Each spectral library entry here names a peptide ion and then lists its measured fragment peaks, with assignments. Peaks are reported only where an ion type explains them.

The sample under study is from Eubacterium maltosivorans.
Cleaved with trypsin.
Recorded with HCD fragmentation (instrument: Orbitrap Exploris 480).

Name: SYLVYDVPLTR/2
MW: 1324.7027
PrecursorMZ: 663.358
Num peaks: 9
136.075 16 Y immonium
223.108 41 a2
251.103 98 b2
364.187 44 b3
486.304 29 y4
585.373 27 y5
700.404 33 y6
863.462 100 y7
962.535 40 y8
Confidence: 99%

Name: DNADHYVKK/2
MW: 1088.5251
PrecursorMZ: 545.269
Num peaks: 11
129.103 100 y1-H2O
130.086 46 y1-NH3
147.113 52 y1
230.077 34 b2
536.763 44 precursor-NH3 2+
716.255 30 b6
789.433 27 y6
798.320 24 b7-NH3
815.332 57 b7
860.450 25 y7
943.434 26 b8
Confidence: 99%

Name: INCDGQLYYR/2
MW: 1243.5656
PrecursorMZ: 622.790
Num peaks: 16
136.075 13 Y immonium
175.119 13 y1
200.139 6 a2
211.108 19 b2-NH3
218.058 13 internal NC
228.134 26 b2
338.182 13 y2
501.243 30 y3
614.333 28 y4
742.390 7 y5
799.409 58 y6
914.441 30 y7
1000.433 8 y8-NH3
1017.442 100 y8
1114.459 12 y9-NH3
1131.486 83 y9
Confidence: 99%

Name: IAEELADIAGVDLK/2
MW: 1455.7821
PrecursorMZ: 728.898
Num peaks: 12
129.102 33 y1-H2O
157.133 57 a2
185.128 61 b2
260.199 21 y2
314.172 24 b3
330.130 19 internal AEE
443.209 35 b4
531.313 27 y5
830.465 41 y8
901.494 100 y9
1014.577 42 y10
1343.695 22 y13
Confidence: 99%

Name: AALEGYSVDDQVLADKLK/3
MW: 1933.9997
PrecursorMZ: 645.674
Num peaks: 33
115.086 62 a2
129.102 49 y1-H2O
136.075 37 Y immonium
143.081 60 b2
147.112 23 y1
159.113 36 internal SV-CO
185.128 17 internal AL
187.108 17 internal SV
215.139 46 internal LE-CO
243.134 41 internal LE
256.166 39 b3
260.196 17 y2
300.154 19 internal LEG
308.123 23 internal GYS
388.291 27 y3
503.320 24 y4
572.814 19 y10 2+
574.352 59 y5
622.344 19 y11 2+
665.860 44 y12 2+
687.442 82 y6
747.399 20 y13 2+
775.908 83 y14 2+
786.509 35 y7
831.433 37 y15-H2O 2+
831.921 30 y15-NH3 2+
840.428 50 y15 2+
896.970 18 y16 2+
914.567 25 y8
1029.594 26 y9
1144.617 100 y10
1243.692 25 y11
1330.727 26 y12
Confidence: 99%